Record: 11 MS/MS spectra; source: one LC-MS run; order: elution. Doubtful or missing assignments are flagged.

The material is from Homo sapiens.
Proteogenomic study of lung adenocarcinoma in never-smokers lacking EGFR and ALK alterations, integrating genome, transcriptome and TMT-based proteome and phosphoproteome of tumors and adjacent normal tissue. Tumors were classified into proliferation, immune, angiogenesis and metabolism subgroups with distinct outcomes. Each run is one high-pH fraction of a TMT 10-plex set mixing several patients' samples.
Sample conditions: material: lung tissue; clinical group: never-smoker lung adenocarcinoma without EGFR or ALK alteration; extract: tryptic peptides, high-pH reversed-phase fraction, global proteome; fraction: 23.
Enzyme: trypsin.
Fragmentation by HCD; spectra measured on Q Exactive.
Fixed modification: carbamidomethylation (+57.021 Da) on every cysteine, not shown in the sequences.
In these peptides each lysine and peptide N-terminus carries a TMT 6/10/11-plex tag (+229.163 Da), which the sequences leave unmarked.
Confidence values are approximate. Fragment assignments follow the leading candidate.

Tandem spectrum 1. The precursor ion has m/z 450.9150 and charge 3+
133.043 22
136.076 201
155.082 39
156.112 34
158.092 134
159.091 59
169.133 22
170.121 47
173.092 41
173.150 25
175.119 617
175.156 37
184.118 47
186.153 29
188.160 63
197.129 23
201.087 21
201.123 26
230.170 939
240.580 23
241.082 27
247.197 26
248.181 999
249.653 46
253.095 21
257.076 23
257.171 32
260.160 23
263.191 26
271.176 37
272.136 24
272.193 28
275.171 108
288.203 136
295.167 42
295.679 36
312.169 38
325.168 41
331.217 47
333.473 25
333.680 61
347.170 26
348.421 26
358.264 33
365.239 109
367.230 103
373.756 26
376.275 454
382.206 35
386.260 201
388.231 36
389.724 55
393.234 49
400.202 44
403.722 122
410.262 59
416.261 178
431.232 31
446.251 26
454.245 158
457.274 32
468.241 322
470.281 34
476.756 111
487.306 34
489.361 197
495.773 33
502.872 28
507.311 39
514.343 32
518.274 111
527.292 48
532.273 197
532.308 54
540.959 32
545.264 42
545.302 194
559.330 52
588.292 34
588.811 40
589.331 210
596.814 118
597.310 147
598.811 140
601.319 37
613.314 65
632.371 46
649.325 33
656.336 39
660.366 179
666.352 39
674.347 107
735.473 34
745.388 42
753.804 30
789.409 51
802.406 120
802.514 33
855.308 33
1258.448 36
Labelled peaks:
175.12  y(1)
288.20  y(2)
416.26  y(3)
545.30  y(4)
674.35  y(5)
745.39  y(6)
802.41  y(7)
393.23  b(1)
275.17  b(2) 2+
403.72  b(5) 2+
468.24  b(6) 2+
532.27  b(7) 2+
588.81  b(8) 2+
158.09  y(1)-NH3
271.18  y(2)-NH3
527.29  y(4)-H2O
656.34  y(5)-H2O
532.31  b(2)-NH3
589.33  b(3)-NH3
295.17  b(3)-NH3 2+
660.37  b(4)-NH3
789.41  b(5)-NH3
365.24  a(1)
136.08  immonium Y
230.17  cleaved tag
Top candidate: YRGAEEQLR
Estimated probability: 99%

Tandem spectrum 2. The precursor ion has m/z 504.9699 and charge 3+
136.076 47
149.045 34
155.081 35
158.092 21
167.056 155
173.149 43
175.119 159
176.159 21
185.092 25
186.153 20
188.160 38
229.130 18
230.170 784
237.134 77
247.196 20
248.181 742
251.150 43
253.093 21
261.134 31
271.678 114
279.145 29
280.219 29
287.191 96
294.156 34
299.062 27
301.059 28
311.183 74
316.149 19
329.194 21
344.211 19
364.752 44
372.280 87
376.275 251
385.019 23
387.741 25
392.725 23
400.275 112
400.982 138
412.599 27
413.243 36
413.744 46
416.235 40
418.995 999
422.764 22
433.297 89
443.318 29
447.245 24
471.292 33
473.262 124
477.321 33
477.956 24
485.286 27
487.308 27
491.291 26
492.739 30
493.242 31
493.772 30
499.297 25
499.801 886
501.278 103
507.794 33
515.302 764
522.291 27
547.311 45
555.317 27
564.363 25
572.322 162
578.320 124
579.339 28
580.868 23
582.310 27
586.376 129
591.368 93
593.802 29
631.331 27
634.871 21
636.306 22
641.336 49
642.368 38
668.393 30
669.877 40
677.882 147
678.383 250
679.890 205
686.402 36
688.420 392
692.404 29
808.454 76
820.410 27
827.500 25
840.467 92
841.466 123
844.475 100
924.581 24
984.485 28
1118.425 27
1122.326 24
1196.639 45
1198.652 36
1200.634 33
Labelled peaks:
376.28  y(1)
591.37  y(3)
688.42  y(4)
422.76  y(5) 2+
471.29  y(6) 2+
499.80  y(7) 2+
287.19  b(1)
400.28  b(2)
515.30  b(3)
572.32  b(4)
413.24  b(6) 2+
827.50  y(5)-NH3
491.29  y(7)-NH3 2+
808.45  b(6)-NH3
372.28  a(2)
487.31  a(3)
499.30  precursor-NH3 3+
311.18  int(GPR)
230.17  cleaved tag
Top candidate: GLDGPRPSQK
Estimated probability: 99%

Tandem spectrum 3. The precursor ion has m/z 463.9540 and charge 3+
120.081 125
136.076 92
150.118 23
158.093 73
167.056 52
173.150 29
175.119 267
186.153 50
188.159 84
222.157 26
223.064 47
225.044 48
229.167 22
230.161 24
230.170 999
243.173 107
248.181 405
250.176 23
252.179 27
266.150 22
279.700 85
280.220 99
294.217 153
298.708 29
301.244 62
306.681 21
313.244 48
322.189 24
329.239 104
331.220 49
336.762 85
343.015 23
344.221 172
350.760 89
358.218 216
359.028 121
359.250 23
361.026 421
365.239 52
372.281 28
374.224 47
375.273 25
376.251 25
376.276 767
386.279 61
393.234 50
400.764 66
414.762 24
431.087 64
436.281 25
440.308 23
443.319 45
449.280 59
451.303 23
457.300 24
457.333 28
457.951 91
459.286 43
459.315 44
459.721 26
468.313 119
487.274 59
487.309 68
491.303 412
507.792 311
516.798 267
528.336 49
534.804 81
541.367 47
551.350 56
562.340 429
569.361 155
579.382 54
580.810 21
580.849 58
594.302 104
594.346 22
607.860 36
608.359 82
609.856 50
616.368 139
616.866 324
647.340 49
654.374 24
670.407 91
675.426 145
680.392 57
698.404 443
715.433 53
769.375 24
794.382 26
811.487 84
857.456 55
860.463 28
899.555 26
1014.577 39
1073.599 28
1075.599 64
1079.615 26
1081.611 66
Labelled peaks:
376.28  y(1)
491.30  y(2)
562.34  y(3)
675.43  y(4)
329.24  b(1)
243.17  b(2) 2+
715.43  b(4)
358.22  b(4) 2+
414.76  b(5) 2+
899.56  b(6)
1014.58  b(7)
507.79  b(7) 2+
359.25  y(1)-NH3
468.31  b(2)-NH3
569.36  b(3)-NH3
698.40  b(4)-NH3
811.49  b(5)-NH3
301.24  a(1)
457.95  precursor-H2O 3+
230.17  cleaved tag
Top candidate: VRTELADK
Estimated probability: 99%

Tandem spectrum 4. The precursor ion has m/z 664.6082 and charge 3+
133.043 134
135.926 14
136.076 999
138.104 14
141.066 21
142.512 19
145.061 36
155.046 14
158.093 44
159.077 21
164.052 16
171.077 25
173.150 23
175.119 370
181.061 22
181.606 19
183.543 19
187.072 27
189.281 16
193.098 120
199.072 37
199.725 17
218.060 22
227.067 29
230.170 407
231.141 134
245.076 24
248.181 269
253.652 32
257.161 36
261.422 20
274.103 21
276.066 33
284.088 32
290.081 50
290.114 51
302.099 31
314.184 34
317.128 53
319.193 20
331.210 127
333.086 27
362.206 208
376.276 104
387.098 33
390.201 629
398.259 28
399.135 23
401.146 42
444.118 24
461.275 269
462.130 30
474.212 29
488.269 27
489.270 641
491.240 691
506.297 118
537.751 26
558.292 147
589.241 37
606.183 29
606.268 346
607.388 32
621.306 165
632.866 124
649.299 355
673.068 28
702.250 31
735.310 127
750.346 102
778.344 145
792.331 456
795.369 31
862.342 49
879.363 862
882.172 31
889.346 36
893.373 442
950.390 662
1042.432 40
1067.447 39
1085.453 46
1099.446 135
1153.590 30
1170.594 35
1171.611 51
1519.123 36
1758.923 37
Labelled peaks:
175.12  y(1)
331.21  y(3)
491.24  y(4)
606.27  y(5)
735.31  y(6)
792.33  y(7)
879.36  y(8)
1042.43  y(9)
1099.45  y(10)
390.20  b(1)
489.27  b(2)
649.30  b(3)
778.34  b(4)
893.37  b(5)
950.39  b(6)
158.09  y(1)-NH3
257.16  y(2)-NH3
314.18  y(3)-NH3
474.21  y(4)-NH3
589.24  y(5)-NH3
862.34  y(8)-NH3
362.21  a(1)
461.28  a(2)
621.31  a(3)
750.35  a(4)
145.06  int(SG)
159.08  int(GE-CO)
187.07  int(GE)
218.06  int(CG)
227.07  int(ED-H2O)
245.08  int(ED)
274.10  int(SGE)
276.07  int(DC)
284.09  int(EDG-H2O)
290.08  int(CE)
302.10  int(EDG)
317.13  int(CGV)
333.09  int(DCG)
462.13  int(CEDG)
133.04  immonium C(cam)
136.08  immonium Y
230.17  cleaved tag
Top candidate: CVCEDGYSGEDCGVR
Estimated probability: 99%

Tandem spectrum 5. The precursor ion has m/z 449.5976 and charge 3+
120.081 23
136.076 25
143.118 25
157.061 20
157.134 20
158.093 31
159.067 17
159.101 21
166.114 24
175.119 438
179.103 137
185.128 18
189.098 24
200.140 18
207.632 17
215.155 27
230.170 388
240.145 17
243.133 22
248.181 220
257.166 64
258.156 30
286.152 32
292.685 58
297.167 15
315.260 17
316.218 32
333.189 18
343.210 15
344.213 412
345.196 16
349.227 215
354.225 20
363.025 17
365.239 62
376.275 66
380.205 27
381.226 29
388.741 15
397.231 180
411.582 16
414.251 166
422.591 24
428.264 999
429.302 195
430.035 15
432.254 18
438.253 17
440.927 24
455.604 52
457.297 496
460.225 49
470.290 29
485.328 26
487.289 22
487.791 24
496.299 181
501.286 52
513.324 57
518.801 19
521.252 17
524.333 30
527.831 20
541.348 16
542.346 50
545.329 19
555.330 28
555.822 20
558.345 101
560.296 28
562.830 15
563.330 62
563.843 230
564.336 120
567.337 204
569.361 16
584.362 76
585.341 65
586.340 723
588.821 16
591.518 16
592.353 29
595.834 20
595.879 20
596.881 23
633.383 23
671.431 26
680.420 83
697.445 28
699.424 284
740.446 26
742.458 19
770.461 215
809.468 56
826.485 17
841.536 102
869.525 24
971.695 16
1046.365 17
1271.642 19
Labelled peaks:
175.12  y(1)
166.11  y(2) 2+
381.23  y(6) 2+
344.21  b(1)
457.30  b(2)
586.34  b(3)
699.42  b(4)
770.46  b(5)
869.53  b(6)
158.09  y(1)-NH3
513.32  y(4)-CH4SO
560.30  y(4)-NH3
584.36  y(5)-CH4SO
697.45  y(6)-CH4SO
349.23  y(6)-CH4SO 2+
826.49  y(7)-CH4SO
316.22  a(1)
429.30  a(2)
558.35  a(3)
671.43  a(4)
841.54  a(6)
428.26  precursor-CH4SO 3+
230.17  cleaved tag
Top candidate: NIELAVM[Oxidation]RR
Estimated probability: 99%

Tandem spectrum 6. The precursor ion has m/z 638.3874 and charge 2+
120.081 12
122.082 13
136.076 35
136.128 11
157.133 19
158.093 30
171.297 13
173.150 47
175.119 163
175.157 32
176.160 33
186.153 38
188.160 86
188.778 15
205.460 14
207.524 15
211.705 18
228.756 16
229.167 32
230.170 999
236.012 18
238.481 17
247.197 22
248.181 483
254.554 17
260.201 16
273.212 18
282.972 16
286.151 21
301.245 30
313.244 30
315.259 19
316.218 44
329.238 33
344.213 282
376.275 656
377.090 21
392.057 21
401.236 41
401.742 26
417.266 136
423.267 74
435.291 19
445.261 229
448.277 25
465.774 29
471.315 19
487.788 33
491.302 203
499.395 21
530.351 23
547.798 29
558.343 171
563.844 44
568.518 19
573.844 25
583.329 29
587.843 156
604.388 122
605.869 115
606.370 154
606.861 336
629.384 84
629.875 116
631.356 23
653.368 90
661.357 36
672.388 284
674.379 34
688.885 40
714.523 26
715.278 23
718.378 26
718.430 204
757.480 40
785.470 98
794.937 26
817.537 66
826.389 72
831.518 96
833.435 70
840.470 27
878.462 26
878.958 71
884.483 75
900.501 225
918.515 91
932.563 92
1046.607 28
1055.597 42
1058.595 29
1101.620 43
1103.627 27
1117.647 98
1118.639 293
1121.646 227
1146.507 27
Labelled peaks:
376.28  y(1)
491.30  y(2)
604.39  y(3)
718.43  y(4)
831.52  y(5)
932.56  y(6)
344.21  b(1)
445.26  b(2)
558.34  b(3)
672.39  b(4)
785.47  b(5)
900.50  b(6)
316.22  a(1)
417.27  a(2)
530.35  a(3)
757.48  a(5)
629.38  precursor-H2O 2+
629.88  precursor-NH3 2+
230.17  cleaved tag
Top candidate: NTLNIDK
Estimated probability: 99%

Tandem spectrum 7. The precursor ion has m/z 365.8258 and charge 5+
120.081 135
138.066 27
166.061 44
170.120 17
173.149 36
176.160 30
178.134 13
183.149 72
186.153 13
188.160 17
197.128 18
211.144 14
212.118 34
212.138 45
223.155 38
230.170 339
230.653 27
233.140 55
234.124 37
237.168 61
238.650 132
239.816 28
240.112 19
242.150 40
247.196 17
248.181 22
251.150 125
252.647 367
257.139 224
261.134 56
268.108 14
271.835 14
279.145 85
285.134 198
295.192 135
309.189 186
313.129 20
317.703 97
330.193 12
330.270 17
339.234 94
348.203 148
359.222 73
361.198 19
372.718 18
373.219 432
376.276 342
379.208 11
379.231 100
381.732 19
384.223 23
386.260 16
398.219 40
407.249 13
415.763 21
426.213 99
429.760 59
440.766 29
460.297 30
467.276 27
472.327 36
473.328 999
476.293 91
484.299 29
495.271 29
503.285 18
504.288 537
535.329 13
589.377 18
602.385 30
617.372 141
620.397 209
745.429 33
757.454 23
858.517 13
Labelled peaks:
376.28  y(1)
473.33  y(2)
237.17  y(2) 2+
620.40  y(3)
757.45  y(4)
379.23  y(4) 2+
484.30  y(6) 2+
504.29  b(2)
252.65  b(2) 2+
617.37  b(3)
309.19  b(3) 2+
745.43  b(4)
373.22  b(4) 2+
858.52  b(5)
429.76  b(5) 2+
602.39  y(3)-H2O
339.23  a(1)
476.29  a(2)
589.38  a(3)
183.15  int(IP-CO)
211.14  int(IP)
223.16  int(HL-CO)
242.15  int(LQ)
251.15  int(HL)
257.14  int(HF-CO)
285.13  int(HF)
348.20  int(PIH)
379.21  int(HLQ)
398.22  int(IHF)
495.27  int(PIHF)
120.08  immonium F
230.17  cleaved tag
Top candidate: HHLQIPIHFPK
Estimated probability: 99%

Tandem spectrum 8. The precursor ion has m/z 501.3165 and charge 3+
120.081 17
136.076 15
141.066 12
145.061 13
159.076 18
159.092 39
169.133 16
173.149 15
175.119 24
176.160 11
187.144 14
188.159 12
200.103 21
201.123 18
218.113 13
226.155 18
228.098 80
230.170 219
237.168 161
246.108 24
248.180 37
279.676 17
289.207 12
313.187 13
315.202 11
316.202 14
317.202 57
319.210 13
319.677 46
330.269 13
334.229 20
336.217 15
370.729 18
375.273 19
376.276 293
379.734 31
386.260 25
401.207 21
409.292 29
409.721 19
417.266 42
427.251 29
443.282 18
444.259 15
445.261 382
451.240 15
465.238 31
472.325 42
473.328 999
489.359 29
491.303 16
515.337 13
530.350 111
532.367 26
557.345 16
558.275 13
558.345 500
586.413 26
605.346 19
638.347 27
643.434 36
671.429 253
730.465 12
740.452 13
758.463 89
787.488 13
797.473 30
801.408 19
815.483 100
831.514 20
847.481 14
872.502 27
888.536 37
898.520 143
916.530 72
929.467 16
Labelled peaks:
376.28  y(1)
473.33  y(2)
237.17  y(2) 2+
586.41  y(3)
831.51  y(6)
317.20  b(1)
445.26  b(2)
558.35  b(3)
671.43  b(4)
758.46  b(5)
815.48  b(6)
916.53  b(7)
427.25  b(2)-H2O
740.45  b(5)-H2O
797.47  b(6)-H2O
898.52  b(7)-H2O
289.21  a(1)
417.27  a(2)
530.35  a(3)
643.43  a(4)
730.47  a(5)
787.49  a(6)
888.54  a(7)
141.07  int(GT-H2O)
145.06  int(SG)
159.08  int(GT)
201.12  int(LS)
228.10  int(SGT-H2O)
246.11  int(SGT)
230.17  cleaved tag
Top candidate: SQILSGTLPK
Estimated probability: 80%
Not ruled out: SQLLSGTLPK - 15%

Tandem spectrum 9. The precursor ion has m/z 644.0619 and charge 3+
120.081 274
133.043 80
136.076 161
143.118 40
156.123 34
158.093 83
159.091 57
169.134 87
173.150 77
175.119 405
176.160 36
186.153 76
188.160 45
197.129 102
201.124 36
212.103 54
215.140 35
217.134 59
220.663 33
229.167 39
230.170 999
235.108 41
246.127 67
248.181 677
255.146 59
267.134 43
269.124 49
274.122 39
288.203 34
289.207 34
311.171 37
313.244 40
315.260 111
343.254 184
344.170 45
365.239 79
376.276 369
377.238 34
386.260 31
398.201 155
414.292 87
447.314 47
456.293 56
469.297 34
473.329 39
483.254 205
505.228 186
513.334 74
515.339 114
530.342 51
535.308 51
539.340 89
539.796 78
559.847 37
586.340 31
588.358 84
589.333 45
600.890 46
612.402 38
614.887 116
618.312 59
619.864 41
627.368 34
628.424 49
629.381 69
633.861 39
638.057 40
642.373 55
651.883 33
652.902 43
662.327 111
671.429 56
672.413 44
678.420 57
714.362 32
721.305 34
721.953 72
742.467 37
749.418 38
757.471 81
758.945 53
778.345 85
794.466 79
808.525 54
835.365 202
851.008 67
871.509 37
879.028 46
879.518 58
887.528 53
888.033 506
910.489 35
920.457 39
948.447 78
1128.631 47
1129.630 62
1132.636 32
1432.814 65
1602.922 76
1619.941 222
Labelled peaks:
175.12  y(1)
589.33  y(5)
530.34  y(7) 2+
651.88  y(9) 2+
758.95  y(11) 2+
794.47  y(12) 2+
343.25  b(1)
414.29  b(2)
515.34  b(3)
628.42  b(4)
742.47  b(5)
871.51  b(6)
614.89  b(7) 2+
671.43  b(8) 2+
721.95  b(9) 2+
757.47  b(10) 2+
158.09  y(1)-NH3
315.26  a(1)
638.06  precursor-H2O 3+
230.17  cleaved tag
Top candidate: LATLNEKLTALER
Estimated probability: 99%

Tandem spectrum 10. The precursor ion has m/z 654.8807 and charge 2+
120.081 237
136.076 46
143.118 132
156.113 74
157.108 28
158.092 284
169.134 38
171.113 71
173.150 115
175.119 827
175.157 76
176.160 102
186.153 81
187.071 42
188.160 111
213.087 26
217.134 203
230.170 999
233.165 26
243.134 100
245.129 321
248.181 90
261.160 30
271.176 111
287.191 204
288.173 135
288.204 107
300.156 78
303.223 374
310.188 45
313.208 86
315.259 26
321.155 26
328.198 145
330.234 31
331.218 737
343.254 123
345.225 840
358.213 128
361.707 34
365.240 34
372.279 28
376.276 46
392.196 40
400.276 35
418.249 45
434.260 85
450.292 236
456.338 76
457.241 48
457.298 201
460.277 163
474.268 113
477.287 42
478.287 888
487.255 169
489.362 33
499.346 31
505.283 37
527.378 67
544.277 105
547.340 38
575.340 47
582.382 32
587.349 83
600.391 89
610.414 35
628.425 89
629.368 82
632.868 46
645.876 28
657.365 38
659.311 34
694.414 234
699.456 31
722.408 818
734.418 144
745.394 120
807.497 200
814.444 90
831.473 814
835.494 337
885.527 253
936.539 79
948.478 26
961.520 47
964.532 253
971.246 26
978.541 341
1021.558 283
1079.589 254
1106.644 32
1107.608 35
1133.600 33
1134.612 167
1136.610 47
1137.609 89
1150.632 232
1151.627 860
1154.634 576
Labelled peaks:
175.12  y(1)
288.20  y(2)
345.23  y(3)
474.27  y(4)
587.35  y(5)
734.42  y(6)
831.47  y(7)
978.54  y(8)
331.22  b(1)
478.29  b(2)
575.34  b(3)
722.41  b(4)
835.49  b(5)
964.53  b(6)
1021.56  b(7)
157.11  y(1)-H2O
158.09  y(1)-NH3
271.18  y(2)-NH3
328.20  y(3)-NH3
457.24  y(4)-NH3
814.44  y(7)-NH3
961.52  y(8)-NH3
460.28  b(2)-H2O
303.22  a(1)
450.29  a(2)
547.34  a(3)
694.41  a(4)
807.50  a(5)
936.54  a(6)
645.88  precursor-H2O 2+
143.12  int(GL-CO)
171.11  int(GL)
187.07  int(EG)
217.13  int(FP-CO)
233.17  int(FL-CO)
243.13  int(LE)
245.13  int(FP)
261.16  int(FL)
300.16  int(LEG)
358.21  int(PFL)
392.20  int(FPF)
487.26  int(PFLE)
505.28  int(FPFL)
544.28  int(PFLEG)
657.37  int(PFLEGL)
120.08  immonium F
230.17  cleaved tag
Top candidate: TFPFLEGLR
Estimated probability: 99%

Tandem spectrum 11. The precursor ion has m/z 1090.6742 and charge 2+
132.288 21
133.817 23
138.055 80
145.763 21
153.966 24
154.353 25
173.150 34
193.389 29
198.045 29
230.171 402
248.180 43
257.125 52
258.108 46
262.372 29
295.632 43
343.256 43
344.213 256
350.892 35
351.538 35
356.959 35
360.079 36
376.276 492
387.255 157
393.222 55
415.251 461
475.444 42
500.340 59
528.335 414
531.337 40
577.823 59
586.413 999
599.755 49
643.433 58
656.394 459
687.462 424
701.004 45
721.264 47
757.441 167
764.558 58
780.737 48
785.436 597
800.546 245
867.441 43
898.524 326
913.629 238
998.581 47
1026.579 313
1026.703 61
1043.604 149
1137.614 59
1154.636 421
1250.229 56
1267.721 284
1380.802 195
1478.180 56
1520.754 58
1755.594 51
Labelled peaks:
376.28  y(1)
586.41  y(3)
687.46  y(4)
800.55  y(5)
913.63  y(6)
344.21  b(1)
415.25  b(2)
528.34  b(3)
656.39  b(4)
785.44  b(5)
898.52  b(6)
1026.58  b(7)
1154.64  b(8)
1267.72  b(9)
1380.80  b(10)
1137.61  b(8)-NH3
387.26  a(2)
500.34  a(3)
757.44  a(5)
998.58  a(7)
257.13  int(QQ)
258.11  int(QE)
230.17  cleaved tag
Top candidate: NALQELQQIIITPIK
Estimated probability: 99%